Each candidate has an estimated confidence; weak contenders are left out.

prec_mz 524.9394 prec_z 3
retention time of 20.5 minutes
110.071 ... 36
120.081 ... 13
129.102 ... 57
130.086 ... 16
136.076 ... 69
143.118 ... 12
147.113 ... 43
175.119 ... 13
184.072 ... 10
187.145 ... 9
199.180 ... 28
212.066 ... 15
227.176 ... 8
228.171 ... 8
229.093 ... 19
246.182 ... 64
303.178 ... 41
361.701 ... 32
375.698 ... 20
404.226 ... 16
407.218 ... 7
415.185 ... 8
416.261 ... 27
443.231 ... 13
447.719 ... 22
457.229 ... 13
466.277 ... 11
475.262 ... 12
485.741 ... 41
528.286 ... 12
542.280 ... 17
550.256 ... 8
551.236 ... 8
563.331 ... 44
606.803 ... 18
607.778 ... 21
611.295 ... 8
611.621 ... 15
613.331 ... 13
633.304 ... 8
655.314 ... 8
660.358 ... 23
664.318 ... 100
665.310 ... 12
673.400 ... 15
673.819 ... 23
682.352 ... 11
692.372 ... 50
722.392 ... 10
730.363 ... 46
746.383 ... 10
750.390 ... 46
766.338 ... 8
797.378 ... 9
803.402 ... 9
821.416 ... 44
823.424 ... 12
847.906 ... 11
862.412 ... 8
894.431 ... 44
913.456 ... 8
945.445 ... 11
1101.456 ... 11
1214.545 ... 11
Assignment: ILDRDHYGLEDVK (confidence 99%)
Modified residues: none; Formula: C69H109N19O23; Precursor error: +1.3 ppm; Species: Cellulophaga lytica; Residues whose order the peaks leave open: D3-D5
What each peak is: 110.071 immonium H, 129.102 y1-H2O, 130.086 y1-NH3, 136.076 immonium Y, 147.113 y1, 199.180 a2, 227.176 b2, 228.171 y2-H2O, 246.182 y2, 375.698 b6(2+), 415.185 internal-GLED, 457.229 b7(2+), 485.741 b8(2+), 542.280 b9(2+), 606.803 b10(2+), 613.331 b5, 655.314 b11-H2O(2+), 660.358 y6, 664.318 b11(2+), 665.310 y11-NH3(2+), 673.819 y11(2+), 722.392 a6, 730.363 y12(2+), 750.390 b6, 823.424 y7, 913.456 b7
Further peaks fit a co-eluting peptide: NNEEFLGAR (2+), giving 175.119 y1, 229.093 b2, 303.178 y3, 416.261 y4, 563.331 y5, 692.372 y6, 821.416 y7

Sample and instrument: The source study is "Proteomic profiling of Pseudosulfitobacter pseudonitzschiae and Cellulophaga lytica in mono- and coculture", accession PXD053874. The study's record names Cellulophaga lytica and Pseudosulfitobacter pseudonitzschiae. Experimental condition: material: cells from agar colonies; medium: RMAR agar (1.2% agar). Protease used: trypsin. MS/MS on Orbitrap Exploris 480, fragmentation by HCD.